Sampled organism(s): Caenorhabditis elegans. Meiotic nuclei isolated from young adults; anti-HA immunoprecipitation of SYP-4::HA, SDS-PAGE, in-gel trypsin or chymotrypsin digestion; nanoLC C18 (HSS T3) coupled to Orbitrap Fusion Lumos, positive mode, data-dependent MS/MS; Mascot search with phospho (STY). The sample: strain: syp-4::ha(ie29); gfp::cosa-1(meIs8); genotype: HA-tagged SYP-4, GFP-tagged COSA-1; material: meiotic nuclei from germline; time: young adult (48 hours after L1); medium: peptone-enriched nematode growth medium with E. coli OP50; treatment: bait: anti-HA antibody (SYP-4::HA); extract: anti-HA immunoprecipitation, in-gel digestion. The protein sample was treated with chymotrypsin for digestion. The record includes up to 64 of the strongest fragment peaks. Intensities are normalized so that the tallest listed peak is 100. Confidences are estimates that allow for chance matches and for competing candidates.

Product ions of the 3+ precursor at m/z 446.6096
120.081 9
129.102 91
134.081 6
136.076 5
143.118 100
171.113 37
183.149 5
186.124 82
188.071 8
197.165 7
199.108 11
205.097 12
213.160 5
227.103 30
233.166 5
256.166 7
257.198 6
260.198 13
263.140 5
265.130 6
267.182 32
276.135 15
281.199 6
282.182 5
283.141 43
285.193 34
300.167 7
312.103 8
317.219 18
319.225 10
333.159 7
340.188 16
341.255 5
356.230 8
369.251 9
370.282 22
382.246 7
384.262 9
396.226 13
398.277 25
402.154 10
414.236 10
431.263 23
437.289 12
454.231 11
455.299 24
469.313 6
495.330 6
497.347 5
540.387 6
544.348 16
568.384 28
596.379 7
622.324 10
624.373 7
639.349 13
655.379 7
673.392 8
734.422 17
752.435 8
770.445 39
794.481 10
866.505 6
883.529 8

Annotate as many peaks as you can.
143.118,a2
171.113,b2
260.198,y2
285.193,int(VGK)
300.167,int(NGK)
317.219,y3
340.188,int(IPE)
341.255,int(KVI)
356.230,b4
384.262,int(VGKV)
398.277,int(GKVI)
414.236,y4-NH3
431.263,y4
437.289,b5-H2O
454.231,int(PELN)
455.299,b5
540.387,a6
544.348,y5
568.384,b6
639.349,int(PELNGK)
655.379,y6-H2O
673.392,y6
752.435,y7-H2O
770.445,y7
794.481,b8
866.505,y8-NH3
883.529,y8

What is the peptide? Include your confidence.
AVGKVIPELNGKL
Est. probability: 99%